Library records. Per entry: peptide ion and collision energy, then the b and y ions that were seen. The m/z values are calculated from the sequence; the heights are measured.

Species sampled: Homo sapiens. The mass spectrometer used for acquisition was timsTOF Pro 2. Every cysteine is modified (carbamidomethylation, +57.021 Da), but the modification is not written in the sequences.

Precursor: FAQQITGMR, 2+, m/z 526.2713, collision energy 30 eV
219.113|628 = b2
306.159|502 = y2
347.171|262 = b3
363.181|475 = y3
464.229|672 = y4
475.230|377 = b4
577.313|715 = y5
588.314|491 = b5
689.362|98 = b6
705.371|999 = y6
746.383|273 = b7
833.430|655 = y7
904.467|568 = y8

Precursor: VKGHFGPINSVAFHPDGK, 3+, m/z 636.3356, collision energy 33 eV
228.171|304 = b2
319.161|371 = y3
362.200|336 = b7++
416.214|979 = y4
418.742|999 = b8++
422.251|312 = b4
475.764|343 = b9++
479.243|628 = y9++
519.280|281 = b10++
536.265|355 = y10++
553.273|117 = y5
568.814|293 = b11++
569.319|414 = b5
604.333|312 = b12++
626.341|519 = b6
669.844|363 = y13++
677.867|230 = b13++
700.341|355 = y6
743.378|343 = y14++
746.396|332 = b14++
771.378|956 = y7
811.907|285 = y15++
836.478|519 = b8
840.418|336 = y16++
852.436|203 = b16++
870.447|180 = y8
904.466|269 = y17++
950.521|328 = b9
957.479|324 = y9
1037.553|269 = b10
1071.522|328 = y10
1136.621|281 = b11
1184.606|191 = y11
1207.658|117 = b12
1281.659|140 = y12
1354.727|148 = b13

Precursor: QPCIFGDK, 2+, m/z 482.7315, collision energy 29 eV
262.140|696 = y2
386.149|747 = b3
466.230|999 = y4
739.344|681 = y6
818.350|377 = b7
836.397|451 = y7

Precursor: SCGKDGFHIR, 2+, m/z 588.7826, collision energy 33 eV
248.070|875 = b2
425.262|999 = y3
548.213|238 = b5
572.330|147 = y4
605.235|266 = b6
629.352|412 = y5
744.379|637 = y6
752.303|115 = b7
872.474|284 = y7
889.362|170 = b8
929.495|335 = y8

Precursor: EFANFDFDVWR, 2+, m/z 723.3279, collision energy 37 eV
348.155|580 = b3
361.198|655 = y2
460.267|537 = y3
462.198|967 = b4
575.294|687 = y4
722.362|999 = y5
837.389|226 = y6
984.457|741 = y7
1098.500|827 = y8
1169.537|537 = y9

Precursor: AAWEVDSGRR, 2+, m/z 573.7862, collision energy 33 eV
329.161|638 = b3
458.203|64 = b4
475.274|999 = y4
557.272|935 = b5
590.300|432 = y5
672.299|645 = b6
689.369|361 = y6
818.411|574 = y7
972.453|397 = b9
1004.491|460 = y8

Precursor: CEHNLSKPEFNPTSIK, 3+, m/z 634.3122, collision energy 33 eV
516.772|999 = y9++
545.329|343 = y5
654.266|552 = b5
727.330|645 = b12++
741.298|312 = b6
806.428|437 = y14++
935.483|219 = y8
1032.536|468 = y9